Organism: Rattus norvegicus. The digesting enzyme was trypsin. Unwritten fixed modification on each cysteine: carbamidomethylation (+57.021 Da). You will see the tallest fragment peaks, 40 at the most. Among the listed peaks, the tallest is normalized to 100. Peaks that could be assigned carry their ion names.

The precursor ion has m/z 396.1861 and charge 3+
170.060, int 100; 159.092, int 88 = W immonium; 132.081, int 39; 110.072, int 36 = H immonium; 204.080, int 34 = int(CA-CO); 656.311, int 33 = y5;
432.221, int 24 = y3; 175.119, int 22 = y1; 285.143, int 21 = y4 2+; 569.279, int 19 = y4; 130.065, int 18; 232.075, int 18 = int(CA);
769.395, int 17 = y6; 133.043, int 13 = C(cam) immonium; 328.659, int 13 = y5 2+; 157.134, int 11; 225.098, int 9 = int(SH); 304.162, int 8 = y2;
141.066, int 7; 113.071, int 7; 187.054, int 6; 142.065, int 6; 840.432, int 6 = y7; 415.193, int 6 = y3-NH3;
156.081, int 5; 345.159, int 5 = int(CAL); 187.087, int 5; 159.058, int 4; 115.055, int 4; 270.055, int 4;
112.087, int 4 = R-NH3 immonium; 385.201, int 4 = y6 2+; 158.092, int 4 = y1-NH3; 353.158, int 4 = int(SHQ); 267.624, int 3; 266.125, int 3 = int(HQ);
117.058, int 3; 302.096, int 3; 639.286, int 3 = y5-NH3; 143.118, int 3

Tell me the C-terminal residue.
Residue: arginine (R).

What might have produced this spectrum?
WCALSHQER
Confidence in the match: 99%

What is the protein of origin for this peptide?
Serotransferrin (Tf, P12346), residues 362 to 370; it is shared, with other genes numbering 1.

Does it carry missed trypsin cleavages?
Zero missed sites.

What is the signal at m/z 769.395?
m/z 769.395, ion y6, the last 6 residues (LSHQER), charge 1+.

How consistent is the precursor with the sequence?
Theoretical m/z = 396.1856, thus error = +1.3 ppm.